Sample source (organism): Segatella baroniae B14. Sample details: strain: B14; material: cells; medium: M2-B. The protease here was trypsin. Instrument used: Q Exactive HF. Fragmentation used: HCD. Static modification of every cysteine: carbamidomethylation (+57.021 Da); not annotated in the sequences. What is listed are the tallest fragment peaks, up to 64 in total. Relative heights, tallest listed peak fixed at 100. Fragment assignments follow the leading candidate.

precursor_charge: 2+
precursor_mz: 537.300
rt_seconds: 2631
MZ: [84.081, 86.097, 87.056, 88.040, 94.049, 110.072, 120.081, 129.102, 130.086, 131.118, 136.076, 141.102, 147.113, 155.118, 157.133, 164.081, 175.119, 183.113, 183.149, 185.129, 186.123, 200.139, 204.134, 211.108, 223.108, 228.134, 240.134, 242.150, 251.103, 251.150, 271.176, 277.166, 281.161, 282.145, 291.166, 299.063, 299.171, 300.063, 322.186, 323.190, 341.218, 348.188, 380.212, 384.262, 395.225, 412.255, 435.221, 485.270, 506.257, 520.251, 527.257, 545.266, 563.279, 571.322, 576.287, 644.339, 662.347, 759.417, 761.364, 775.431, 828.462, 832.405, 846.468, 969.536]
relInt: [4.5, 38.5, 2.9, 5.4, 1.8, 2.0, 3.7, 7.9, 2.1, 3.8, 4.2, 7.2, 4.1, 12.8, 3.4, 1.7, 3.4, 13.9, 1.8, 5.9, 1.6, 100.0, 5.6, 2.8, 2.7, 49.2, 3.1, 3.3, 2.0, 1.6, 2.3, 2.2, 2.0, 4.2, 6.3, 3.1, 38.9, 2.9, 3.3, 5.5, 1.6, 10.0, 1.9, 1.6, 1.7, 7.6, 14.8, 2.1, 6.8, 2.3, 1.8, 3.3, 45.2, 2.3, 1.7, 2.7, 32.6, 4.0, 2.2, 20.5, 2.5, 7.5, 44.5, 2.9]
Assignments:
147.113	y1
204.134	y2
291.166	y3
348.188	y4
435.221	y5
506.257	y6
563.279	y7
282.145	y7²⁺
662.347	y8
775.431	y9
846.468	y10
228.134	b2
299.171	b3
412.255	b4
129.102	y1-H2O
130.086	y1-NH3
186.123	y2-H2O
545.266	y7-H2O
644.339	y8-H2O
828.462	y10-H2O
211.108	b2-NH3
281.161	b3-H2O
395.225	b4-NH3
87.056	a1
200.139	a2
271.176	a3
384.262	a4
157.133	IA-CO internal
185.129	IA internal
341.218	ALVG internal
84.081	K-NH3 immonium
86.097	L/I immonium
Top hit: NIALVGASGSGK [99%]
Chemical formula: C45H80N14O16
Share of listed intensity explained: 80%
Neutral mass: 1072.585 Da